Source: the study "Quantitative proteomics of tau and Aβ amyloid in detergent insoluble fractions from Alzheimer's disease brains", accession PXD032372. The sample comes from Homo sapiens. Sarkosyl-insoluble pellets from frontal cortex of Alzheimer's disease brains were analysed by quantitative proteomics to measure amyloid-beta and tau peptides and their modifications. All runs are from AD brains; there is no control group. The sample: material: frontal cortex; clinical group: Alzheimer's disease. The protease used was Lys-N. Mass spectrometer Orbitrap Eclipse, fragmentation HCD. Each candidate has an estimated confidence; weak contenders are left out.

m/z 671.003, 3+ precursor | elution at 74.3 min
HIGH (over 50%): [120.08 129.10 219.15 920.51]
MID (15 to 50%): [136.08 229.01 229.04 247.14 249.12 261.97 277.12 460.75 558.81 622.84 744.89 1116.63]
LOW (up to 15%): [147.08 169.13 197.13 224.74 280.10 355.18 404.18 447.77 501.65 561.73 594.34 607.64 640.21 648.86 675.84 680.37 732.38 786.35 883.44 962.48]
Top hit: FVFEEDGAPVPALRQHAQ (firm)
Modified residues: none
Theoretical neutral mass: 2009.9959 Da
Share of listed intensity explained: 64%
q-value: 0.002
Taxon: Homo sapiens
Termini: one end was not made by the enzyme
Peak annotations: 147.08 y1; 355.18 y3; 920.51 y8; 460.75 y8^2+; 1116.63 y10; 558.81 y10^2+; 594.34 y11^2+; 622.84 y12^2+; 680.37 y13^2+; 744.89 y14^2+; 247.14 b2; 219.15 a2; 169.13 internal-PV-CO; 197.13 internal-PV; 249.12 internal-FE-CO; 277.12 internal-FE; 120.08 immonium F